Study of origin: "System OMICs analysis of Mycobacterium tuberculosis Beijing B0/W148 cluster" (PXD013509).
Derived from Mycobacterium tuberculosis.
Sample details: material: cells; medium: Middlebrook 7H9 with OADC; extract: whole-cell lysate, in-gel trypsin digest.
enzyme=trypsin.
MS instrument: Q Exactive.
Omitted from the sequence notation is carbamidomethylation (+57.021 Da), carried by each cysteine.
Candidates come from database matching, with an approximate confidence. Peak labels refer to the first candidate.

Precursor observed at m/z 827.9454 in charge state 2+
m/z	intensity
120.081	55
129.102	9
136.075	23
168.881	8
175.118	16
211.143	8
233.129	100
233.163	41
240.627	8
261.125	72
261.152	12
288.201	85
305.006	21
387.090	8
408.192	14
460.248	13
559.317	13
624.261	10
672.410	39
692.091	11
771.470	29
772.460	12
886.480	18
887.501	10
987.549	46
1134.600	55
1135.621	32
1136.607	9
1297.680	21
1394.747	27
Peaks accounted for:
- y1, 175.12
- y2, 288.20
- y4, 460.25
- y5, 559.32
- y6, 672.41
- y7, 771.47
- y9, 987.55
- y10, 1134.60
- y11, 1297.68
- y12, 1394.75
- a2, 233.16
- int. LP, 211.14
- int. PYF, 408.19
- int. PYFTD, 624.26
- F immonium, 120.08
- Y immonium, 136.08
Plausible peptides:
* FLPYFTDVIVGDLR: very strong
Calculated monoisotopic mass: 1653.8766 Da
Precursor error: -0.2 ppm
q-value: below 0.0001
From protein: 2,3-bisphosphoglycerate-dependent phosphoglycerate mutase (gpmA, P9WIC9)
Protein positions: 160-173